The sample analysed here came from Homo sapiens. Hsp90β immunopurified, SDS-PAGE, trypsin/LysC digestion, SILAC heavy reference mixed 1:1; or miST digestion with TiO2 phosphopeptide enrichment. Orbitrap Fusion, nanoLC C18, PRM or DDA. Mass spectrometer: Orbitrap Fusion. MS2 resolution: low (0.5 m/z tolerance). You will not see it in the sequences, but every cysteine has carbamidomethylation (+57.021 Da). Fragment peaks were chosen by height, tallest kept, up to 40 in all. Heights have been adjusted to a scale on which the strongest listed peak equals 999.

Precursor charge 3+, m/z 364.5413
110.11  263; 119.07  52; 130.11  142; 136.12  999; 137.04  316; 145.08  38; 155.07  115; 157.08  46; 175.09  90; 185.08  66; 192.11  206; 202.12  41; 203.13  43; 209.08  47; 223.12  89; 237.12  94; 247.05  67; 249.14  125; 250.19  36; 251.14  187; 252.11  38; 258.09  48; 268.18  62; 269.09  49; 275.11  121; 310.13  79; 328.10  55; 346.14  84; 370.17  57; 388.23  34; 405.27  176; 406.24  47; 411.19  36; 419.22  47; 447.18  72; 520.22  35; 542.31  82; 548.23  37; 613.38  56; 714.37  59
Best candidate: LYTTAHHLK(+8) [0.99]
PTMs: a heavy SILAC label on K9; Chemical formula: C44[13C]6H78N12[15N]2O13; Theoretical neutral mass: 1090.6015 Da; Mass error: +0.5 ppm; Explained intensity: 52%; Bond coverage: 6 of 8
Peak labels:
110.11  263 <immonium H>; 119.07  52 <?>; 130.11  142 <?>; 136.12  999 <immonium Y>; 137.04  316 <?>; 145.08  38 <?>; 155.07  115 <y1>; 157.08  46 <?>; 175.09  90 <?>; 185.08  66 <?>; 192.11  206 <?>; 202.12  41 <?>; 203.13  43 <y3^2+>; 209.08  47 <?>; 223.12  89 <?>; 237.12  94 <?>; 247.05  67 <?>; 249.14  125 <a2>; 250.19  36 <?>; 251.14  187 <y2-17>; 252.11  38 <?>; 258.09  48 <?>; 268.18  62 <y2>; 269.09  49 <?>; 275.11  121 <?>; 310.13  79 <?>; 328.10  55 <?>; 346.14  84 <?>; 370.17  57 <?>; 388.23  34 <y3-17>; 405.27  176 <y3>; 406.24  47 <y3 13C>; 411.19  36 <?>; 419.22  47 <?>; 447.18  72 <?>; 520.22  35 <?>; 542.31  82 <y4>; 548.23  37 <?>; 613.38  56 <y5>; 714.37  59 <y6>